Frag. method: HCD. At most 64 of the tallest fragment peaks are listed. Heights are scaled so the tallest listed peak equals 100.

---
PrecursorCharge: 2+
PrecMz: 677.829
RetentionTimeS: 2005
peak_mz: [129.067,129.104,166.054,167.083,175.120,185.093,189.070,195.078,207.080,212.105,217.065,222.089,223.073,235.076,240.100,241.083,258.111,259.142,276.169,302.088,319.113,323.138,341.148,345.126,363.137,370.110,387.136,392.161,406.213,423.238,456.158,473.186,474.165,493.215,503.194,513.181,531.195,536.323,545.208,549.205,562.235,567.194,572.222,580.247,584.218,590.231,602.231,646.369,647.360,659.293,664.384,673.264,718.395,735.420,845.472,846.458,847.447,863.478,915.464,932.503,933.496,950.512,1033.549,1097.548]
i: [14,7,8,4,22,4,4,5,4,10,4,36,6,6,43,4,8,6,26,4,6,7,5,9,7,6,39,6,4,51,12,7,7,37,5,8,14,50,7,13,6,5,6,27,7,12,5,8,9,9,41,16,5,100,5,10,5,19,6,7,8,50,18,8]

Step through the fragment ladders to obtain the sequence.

The precursor sits at m/z 677.829 with charge 2+, so the neutral mass is 1353.643 Da.

y series | from C-terminus | start H2O + H+ (19.018):
y1 175.120: +156.102 = R
y2 276.169: +101.049 = T
y3 423.238: +147.069 = F
y4 536.323: +113.085 = L/I
y5 664.384: +128.061 = Q
y6 735.420: +71.036 = A
y7 863.478: +128.058 = Q
y8 950.512: +87.034 = S
y9 1097.548: +147.036 = M(+15.99)
Last y ion to MH+: 257.10 = a gap, perhaps A + W, or C(+57.02) + P, or E + Q

The steps fix {257.10}M(ox)SQAQLFTR, where a mass stands for residues that they leave open. I and L are not distinguished.

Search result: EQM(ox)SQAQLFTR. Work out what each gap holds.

257.10 Da is EQ, whose residues add up to 257.101.
The whole peptide comes to 1353.635 Da, against 1353.643 measured.

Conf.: confident
Fragment ions: [(175.120, "y1"), (276.169, "y2"), (423.238, "y3"), (536.323, "y4"), (664.384, "y5"), (735.420, "y6"), (863.478, "y7"), (950.512, "y8"), (1097.548, "y9"), (258.111, "b2"), (259.142, "y2-NH3"), (406.213, "y3-NH3"), (646.369, "y5-H2O"), (647.360, "y5-NH3"), (718.395, "y6-NH3"), (845.472, "y7-H2O"), (846.458, "y7-NH3"), (932.503, "y8-H2O"), (1033.549, "y9-CH4SO"), (240.100, "b2-H2O"), (241.083, "b2-NH3"), (341.148, "b3-CH4SO"), (387.136, "b3-H2O"), (474.165, "b4-H2O"), (602.231, "b5-H2O"), (673.264, "b6-H2O"), (207.080, "int(M(ox)S-CO)"), (217.065, "int(M(ox)S-H2O)"), (235.076, "int(M(ox)S)"), (345.126, "int(QM(ox)S-H2O)"), (363.137, "int(QM(ox)S)")]